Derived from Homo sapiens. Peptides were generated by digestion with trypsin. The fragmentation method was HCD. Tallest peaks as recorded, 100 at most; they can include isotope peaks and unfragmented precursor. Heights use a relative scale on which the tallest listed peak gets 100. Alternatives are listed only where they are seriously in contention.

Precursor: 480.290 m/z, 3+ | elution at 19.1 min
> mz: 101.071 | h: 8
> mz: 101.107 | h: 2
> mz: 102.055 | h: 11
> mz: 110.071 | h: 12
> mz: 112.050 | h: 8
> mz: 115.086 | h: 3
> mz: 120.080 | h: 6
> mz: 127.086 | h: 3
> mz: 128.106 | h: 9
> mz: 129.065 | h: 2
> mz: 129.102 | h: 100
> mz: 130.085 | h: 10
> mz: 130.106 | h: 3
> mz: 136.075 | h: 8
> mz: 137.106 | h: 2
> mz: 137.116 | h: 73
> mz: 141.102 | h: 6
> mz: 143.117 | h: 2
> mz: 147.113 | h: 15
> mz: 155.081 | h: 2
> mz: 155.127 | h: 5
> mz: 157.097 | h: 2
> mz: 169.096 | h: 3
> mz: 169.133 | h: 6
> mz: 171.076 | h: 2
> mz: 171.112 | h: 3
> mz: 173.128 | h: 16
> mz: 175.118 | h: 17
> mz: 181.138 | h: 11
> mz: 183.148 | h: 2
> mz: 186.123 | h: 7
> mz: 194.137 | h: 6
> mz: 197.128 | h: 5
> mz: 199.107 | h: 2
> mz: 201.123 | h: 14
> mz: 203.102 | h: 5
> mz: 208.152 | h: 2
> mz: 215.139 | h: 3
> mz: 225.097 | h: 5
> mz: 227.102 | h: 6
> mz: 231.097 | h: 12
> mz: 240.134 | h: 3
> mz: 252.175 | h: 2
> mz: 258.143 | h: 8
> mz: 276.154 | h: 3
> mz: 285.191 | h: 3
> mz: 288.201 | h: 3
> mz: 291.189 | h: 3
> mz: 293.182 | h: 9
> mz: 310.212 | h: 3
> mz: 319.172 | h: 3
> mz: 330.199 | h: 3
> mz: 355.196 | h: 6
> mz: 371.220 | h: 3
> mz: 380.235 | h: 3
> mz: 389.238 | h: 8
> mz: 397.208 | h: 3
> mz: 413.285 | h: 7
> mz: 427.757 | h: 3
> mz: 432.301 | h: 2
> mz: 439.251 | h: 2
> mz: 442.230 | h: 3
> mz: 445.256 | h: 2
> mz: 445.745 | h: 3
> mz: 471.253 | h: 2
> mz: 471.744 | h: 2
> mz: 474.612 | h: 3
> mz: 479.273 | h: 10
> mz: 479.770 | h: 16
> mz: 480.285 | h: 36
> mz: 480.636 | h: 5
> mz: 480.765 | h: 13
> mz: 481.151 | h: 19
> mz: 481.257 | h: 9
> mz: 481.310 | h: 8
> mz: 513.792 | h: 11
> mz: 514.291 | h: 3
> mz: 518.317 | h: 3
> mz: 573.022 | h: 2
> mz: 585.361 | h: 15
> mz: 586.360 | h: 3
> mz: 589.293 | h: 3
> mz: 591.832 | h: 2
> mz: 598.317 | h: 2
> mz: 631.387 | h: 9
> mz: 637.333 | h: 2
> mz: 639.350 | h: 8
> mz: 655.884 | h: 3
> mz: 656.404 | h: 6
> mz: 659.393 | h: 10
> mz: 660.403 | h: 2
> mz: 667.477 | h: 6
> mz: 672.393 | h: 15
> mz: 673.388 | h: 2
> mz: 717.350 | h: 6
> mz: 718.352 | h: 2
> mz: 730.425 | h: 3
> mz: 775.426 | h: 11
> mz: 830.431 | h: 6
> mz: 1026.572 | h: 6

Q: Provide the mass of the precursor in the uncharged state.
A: Mass (neutral) 1437.848 Da, computed as (m/z − 1.00728) × 3.

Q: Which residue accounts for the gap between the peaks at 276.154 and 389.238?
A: A difference of 113.084 is observed; it matches leucine or isoleucine (L/I), residue mass 113.084.

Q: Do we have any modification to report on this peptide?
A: Negative.

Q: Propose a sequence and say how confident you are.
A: KKGVPEKSPVLEK
Estimated confidence: 0.99

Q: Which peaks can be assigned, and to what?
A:
m/z 147.113: y1
m/z 276.154: y2
m/z 389.238: y3
m/z 585.361: y5
m/z 293.182: y5(2+)
m/z 672.393: y6
m/z 1026.572: y9
m/z 513.792: y9(2+)
m/z 591.832: y11(2+)
m/z 655.884: y12(2+)
m/z 129.102: b2(2+)
m/z 413.285: b4
m/z 427.757: b8(2+)
m/z 130.085: y1-NH3
m/z 258.143: y2-H2O
m/z 101.107: a1
m/z 474.612: precursor-NH3(3+)
m/z 285.191: int(KGV)
m/z 310.212: int(PVL)
m/z 355.196: int(PEK)
m/z 439.251: int(PVLE)
m/z 442.230: int(PEKS)
m/z 102.055: imm E
m/z 514.291: y9(2+) M+1
m/z 586.360: y5 M+1

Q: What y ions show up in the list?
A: y1, y2, y3, y5, y6, y9, y11 and y12.

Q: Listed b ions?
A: b2, b4 and b8.